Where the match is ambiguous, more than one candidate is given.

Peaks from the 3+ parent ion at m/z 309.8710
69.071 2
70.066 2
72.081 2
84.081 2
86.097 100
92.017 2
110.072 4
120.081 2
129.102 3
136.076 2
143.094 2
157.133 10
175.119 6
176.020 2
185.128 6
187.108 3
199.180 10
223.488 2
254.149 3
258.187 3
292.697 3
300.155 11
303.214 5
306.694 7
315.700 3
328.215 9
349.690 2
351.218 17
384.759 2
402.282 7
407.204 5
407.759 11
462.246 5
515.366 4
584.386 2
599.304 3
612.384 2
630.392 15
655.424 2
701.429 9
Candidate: LLAS[+27.9949]LVKR 0.90
Formula: C42H78N12O11 | Matched intensity: 79% | Protein match: Transcription intermediary factor 1-beta (TRIM28, Q13263) | Location: 255-262 | Taxon: Homo sapiens | Measured neutral mass: 926.591 Da
Peak annotations: 72.081 Imm-V | 84.081 Imm-K-NH3 | 86.097 Imm-L/I | 157.133 internal LA-CO | 175.119 y_1 | 185.128 internal LA | 199.180 a_2 | 258.187 y_4++ | 300.155 internal LAS[+27.9949] | 303.214 y_2 | 306.694 y_5-H2O++ | 315.700 y_5++ | 351.218 y_6++ | 402.282 y_3 | 407.759 y_7++ | 515.366 y_4 | 612.384 y_5-H2O | 630.392 y_5 | 701.429 y_6

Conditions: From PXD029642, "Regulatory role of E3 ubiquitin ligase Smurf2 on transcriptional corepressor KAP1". The sample was taken from Homo sapiens. Recorded for this sample: strain: HEK293T; material: cells; genotype: FLAG-KAP1 overexpression. The protease here was trypsin. Mass spectrometer Q Exactive, fragmentation HCD.